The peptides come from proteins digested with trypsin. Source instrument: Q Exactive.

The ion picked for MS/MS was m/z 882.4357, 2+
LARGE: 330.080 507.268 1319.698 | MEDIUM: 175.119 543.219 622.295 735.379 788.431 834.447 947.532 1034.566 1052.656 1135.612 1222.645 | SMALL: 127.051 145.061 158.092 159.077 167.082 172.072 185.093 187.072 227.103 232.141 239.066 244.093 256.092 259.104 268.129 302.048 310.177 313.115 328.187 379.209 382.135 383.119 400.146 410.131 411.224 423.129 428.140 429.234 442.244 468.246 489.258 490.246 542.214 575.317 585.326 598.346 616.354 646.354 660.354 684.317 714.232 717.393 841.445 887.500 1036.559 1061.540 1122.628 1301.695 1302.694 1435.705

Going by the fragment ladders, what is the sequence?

Precursor record: m/z 882.4357 | charge 2+ | neutral mass 1762.857 Da.

For the y series, read from the C-terminus and start from water plus a proton (19.018):
y1 175.119: +156.101 = R
y2 232.141: +57.022 = G
y3 379.209: +147.068 = F
y4 507.268: +128.059 = Q
y5 622.295: +115.027 = D
y6 735.379: +113.084 = L/I
y7 834.447: +99.068 = V
y8 947.532: +113.085 = L/I
y9 1034.566: +87.034 = S
y10 1135.612: +101.046 = T
y11 1222.645: +87.033 = S
y12 1319.698: +97.053 = P
Mass difference, last y ion to MH+: 444.17 = a gap that this step does not resolve

From these steps alone: [gap 444.17]PSTSLVLDQFGR. L stands for leucine or isoleucine, which have the same mass.

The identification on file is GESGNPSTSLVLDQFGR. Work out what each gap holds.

- GESGN: calculated 444.160, observed 444.17
Peptide mass: 1762.849 Da (calculated).

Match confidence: 99%
Labelled peaks:
y12 1319.698
y4 507.268
y6 735.379
y7 834.447
y9 1034.566
y5 622.295
y10 1135.612
y8 947.532
y11 1222.645
y1 175.119
internal-SGN 259.104
b2 187.072
y3 379.209
b5-NH3 428.140
internal-VLD 328.187
y2 232.141
b3-H2O 256.092
y12-H2O M+1 1302.694
internal-SG-H2O 127.051
internal-PS 185.093
b4-H2O 313.115
y12-H2O 1301.695
y12 2+ 660.354
y4-H2O 489.258
a2 159.077
y1-NH3 158.092
internal-SG 145.061
y4-NH3 490.246
internal-GN 172.072
internal-PS-H2O 167.082
internal-PSTSLV 585.326
internal-DQ 244.093